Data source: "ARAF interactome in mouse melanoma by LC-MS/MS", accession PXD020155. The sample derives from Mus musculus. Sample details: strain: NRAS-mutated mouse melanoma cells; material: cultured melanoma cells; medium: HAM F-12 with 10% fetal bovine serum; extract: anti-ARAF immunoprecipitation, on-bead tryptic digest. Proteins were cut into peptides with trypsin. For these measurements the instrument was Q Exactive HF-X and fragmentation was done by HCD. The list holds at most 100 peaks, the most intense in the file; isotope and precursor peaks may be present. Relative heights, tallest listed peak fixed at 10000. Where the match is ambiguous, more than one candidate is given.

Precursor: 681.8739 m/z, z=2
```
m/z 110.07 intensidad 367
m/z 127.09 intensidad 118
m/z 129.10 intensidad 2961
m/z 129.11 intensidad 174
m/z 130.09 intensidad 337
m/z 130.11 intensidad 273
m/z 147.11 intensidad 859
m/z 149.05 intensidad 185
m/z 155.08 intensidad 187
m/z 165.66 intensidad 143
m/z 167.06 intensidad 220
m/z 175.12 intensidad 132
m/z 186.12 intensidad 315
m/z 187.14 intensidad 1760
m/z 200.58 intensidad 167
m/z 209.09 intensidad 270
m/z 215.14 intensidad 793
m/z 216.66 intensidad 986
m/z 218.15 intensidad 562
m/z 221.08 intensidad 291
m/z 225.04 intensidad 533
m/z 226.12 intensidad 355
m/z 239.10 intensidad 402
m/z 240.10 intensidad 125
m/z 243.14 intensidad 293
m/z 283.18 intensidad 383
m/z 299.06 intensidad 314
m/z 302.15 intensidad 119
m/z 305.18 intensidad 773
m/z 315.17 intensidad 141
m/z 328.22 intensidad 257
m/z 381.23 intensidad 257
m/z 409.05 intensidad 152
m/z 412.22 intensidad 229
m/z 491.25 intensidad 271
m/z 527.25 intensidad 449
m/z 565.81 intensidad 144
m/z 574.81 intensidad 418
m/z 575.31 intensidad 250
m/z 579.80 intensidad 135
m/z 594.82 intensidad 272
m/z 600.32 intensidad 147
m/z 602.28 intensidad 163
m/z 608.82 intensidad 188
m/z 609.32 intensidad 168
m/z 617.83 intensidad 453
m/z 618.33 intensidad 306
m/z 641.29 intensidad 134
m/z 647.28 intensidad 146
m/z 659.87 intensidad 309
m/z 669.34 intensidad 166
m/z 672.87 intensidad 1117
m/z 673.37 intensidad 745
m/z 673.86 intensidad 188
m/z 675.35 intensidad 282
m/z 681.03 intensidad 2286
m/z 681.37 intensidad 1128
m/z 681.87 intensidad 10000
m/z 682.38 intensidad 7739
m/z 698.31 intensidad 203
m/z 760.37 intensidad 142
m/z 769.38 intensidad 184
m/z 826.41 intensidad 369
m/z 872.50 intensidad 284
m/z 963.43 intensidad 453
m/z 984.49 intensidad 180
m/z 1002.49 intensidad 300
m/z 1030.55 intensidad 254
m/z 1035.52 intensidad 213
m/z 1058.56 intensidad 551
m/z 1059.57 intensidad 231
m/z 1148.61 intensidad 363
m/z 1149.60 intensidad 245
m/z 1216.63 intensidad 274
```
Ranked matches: {"TILMRKEGESAK": "almost certain, 99%"}
Mods: none
Theoretical neutral mass: 1361.7337 Da
Share of listed intensity explained: 68%
Bonds covered: 6 of 11
From protein: HECT domain E3 ubiquitin protein ligase 4 (Hectd4, E9Q2E4)
Position in protein: 463-474
Protein's organism: Mus musculus
Order not fixed by the main ion series: T1-I2, M4-E7, G8-E9
What each peak is:
y1 147.11
y2 218.15
y3 305.18
y5 491.25
y9 1035.52
y10 1148.61
y10^2 574.81
b2 215.14
b3 328.22
b7 872.50
b9 1058.56
b11 1216.63
b11^2 608.82
y1-H2O 129.10
y1-NH3 130.09
y6-H2O 602.28
y10-H2O^2 565.81
b11-NH3^2 600.32
a2 187.14
parent-H2O^2 672.87
parent^2 681.87
internal-KEG 315.17
imm(R) 129.11
y1-H2O iso1 130.11
y10^2 iso1 575.31
b11^2 iso1 609.32
parent-H2O^2 iso1 673.37
parent-H2O^2 iso2 673.86
parent^2 iso1 682.38
y10 iso1 1149.60